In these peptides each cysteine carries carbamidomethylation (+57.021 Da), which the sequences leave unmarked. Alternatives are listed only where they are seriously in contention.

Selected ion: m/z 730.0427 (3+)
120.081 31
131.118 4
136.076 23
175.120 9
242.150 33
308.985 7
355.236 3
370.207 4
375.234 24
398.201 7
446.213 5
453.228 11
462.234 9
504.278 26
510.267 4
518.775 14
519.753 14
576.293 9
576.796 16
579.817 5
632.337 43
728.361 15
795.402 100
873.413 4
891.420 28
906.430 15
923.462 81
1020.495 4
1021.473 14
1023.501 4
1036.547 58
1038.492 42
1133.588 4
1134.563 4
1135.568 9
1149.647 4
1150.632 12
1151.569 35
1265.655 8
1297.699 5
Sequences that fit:
- LQQTQEYFIIQYQESLR selected as M+1 (prob. 90%)
Formula: C99H151N25O31 | Monoisotopic mass: 2186.1008 Da | Explained intensity: 88% | Bonds covered: 12 of 16 | Residues whose order the peaks leave open: L1-Q2, T4-E6, S15-L16
What each peak is: 120.081 imm(F) | 136.076 imm(Y) | 175.120 y1+ | 242.150 b2+ | 355.236 internal-IIQ | 370.207 b3+ | 375.234 y3+ | 398.201 y6++ | 453.228 y7-H2O++ | 462.234 y7++ | 504.278 y4+ | 510.267 y8-NH3++ | 518.775 y8++ | 632.337 y5+ | 728.361 b6+ | 795.402 y6+ | 873.413 b7-H2O+ | 891.420 b7+ | 906.430 y7-NH3+ | 923.462 y7+ | 1020.495 b8-H2O+ | 1021.473 b8-NH3+ | 1036.547 y8+ | 1038.492 b8+ | 1134.563 b9-NH3+ | 1135.568 b9-NH3+ iso1 | 1149.647 y9+ | 1151.569 b9+

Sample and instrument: Sample species: Homo sapiens. Digestion protease: trypsin. Fragmentation = HCD.